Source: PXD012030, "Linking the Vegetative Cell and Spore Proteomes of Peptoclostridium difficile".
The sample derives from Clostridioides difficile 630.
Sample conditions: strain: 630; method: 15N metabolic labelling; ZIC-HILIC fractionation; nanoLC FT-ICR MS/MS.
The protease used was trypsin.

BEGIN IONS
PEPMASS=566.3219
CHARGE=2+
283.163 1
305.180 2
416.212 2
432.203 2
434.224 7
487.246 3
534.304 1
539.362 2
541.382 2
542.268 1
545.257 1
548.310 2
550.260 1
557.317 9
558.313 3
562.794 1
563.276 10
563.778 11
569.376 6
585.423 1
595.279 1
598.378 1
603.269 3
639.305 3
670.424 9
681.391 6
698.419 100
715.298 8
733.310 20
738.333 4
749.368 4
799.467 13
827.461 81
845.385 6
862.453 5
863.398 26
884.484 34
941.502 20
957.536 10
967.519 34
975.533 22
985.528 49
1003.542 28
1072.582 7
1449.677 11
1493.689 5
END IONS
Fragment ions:
305.180	y3 +GTK
434.224	y4 +E
749.368	y7 +SVE
862.453	y8 +L
975.533	y9 +I
569.376	b5
698.419	b6 +E
827.461	b7 +E
884.484	b8 +G
985.528	b9 +T
416.212	y4-H2O
545.257	y5-H2O
681.391	b6-NH3
967.519	b9-H2O
541.382	a5
670.424	a6
799.467	a7
957.536	a9
557.317	precursor-H2O++
First choice: RILSVEEGTK
Probability correct: 0.99
Modifications: none; Theoretical neutral mass: 1130.6295 Da; Mass error: -0.3 ppm; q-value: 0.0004; Precursor neutral mass: 1130.629 Da